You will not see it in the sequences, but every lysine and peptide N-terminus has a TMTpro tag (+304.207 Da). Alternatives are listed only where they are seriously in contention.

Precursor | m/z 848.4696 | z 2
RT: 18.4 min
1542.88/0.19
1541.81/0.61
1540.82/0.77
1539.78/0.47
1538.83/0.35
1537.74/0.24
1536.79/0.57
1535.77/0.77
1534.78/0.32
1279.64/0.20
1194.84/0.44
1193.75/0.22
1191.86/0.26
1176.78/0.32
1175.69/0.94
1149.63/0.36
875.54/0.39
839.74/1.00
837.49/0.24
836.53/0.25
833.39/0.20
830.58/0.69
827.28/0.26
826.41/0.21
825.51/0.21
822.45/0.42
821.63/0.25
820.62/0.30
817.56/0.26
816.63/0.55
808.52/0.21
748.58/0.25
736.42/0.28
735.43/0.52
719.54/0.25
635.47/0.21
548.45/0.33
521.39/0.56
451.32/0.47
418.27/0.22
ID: TDSQLQGQVLFR 90%
Mods: only the fixed ones; Molecular formula: C68[13C]7H123N19[15N]2O23; Calculated monoisotopic mass: 1694.9276 Da; Mass error: -1.8 ppm; Matched intensity: 21%; Organism: Homo sapiens; Observed mass: 1694.925 Da
Labelled peaks: 418.27 y3-17; 521.39 b2; 719.54 y6; 839.74 precursor-18^2+; 1175.69 y10; 1176.78 y10 isotope

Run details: Species sampled: Homo sapiens. The digesting enzyme was trypsin. Setup: Orbitrap Fusion Lumos, CID. Fragments were measured at unit resolution, so match them within 0.5 m/z.